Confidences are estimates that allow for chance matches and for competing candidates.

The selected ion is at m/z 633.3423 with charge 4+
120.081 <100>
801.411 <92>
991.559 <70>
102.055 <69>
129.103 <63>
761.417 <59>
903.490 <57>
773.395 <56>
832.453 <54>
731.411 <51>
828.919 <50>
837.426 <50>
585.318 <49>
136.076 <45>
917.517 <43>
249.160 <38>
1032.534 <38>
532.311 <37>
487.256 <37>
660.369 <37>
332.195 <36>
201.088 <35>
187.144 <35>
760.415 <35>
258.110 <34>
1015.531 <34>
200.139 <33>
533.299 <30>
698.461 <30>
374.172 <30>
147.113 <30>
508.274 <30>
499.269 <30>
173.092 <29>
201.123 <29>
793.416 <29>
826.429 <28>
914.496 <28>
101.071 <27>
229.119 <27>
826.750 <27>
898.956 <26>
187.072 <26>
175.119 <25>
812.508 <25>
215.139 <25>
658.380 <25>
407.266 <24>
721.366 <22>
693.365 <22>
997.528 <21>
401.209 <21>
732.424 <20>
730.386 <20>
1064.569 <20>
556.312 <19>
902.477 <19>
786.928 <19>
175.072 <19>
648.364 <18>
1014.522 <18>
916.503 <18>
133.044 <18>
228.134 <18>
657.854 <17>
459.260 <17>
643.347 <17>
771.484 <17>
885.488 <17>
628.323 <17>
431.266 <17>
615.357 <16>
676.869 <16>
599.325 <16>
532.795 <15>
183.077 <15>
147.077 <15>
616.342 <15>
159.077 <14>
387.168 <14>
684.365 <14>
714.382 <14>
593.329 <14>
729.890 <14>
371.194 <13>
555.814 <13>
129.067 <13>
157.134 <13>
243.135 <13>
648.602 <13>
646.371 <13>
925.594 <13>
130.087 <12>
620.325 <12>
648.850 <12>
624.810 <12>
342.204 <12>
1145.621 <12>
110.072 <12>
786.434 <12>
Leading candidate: SSAIKENAITIGEALEATAQTVGQK, probability 0.99
Mods: none; Calculated monoisotopic mass: 2529.3286 Da; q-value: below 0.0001; Observed mass: 2529.340 Da; Stretches of unproven order: A3-N7, I11-G12, G23-Q24
Interpreted peaks: 147.113 y1 | 332.195 y3 | 431.266 y4 | 532.311 y5 | 660.369 y6 | 731.411 y7 | 832.453 y8 | 903.490 y9 | 1032.534 y10 | 1145.621 y11 | 175.072 b2 | 730.386 b7 | 801.411 b8 | 401.209 b8++ | 914.496 b9 | 1015.531 b10 | 508.274 b10++ | 593.329 b12++ | 657.854 b13++ | 693.365 b14++ | 129.103 y1-H2O | 130.087 y1-NH3 | 643.347 y6-NH3 | 714.382 y7-NH3 | 885.488 y9-H2O | 1014.522 y10-H2O | 997.528 b10-H2O | 499.269 b10-H2O++ | 555.814 b11-H2O++ | 556.312 b11-NH3++ | 648.850 b13-H2O++ | 684.365 b14-H2O++ | 147.077 a2 | 258.110 int. GEA | 371.194 int. IGEA | 101.071 immonium Q | 102.055 immonium E

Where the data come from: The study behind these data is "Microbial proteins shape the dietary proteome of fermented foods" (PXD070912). Sample conditions: material: tempeh; extract: SDS lysate, S-Trap tryptic peptides. The proteins underwent trypsin digestion. The mass spectrometer used was Orbitrap Exploris 480, with HCD as the fragmentation method.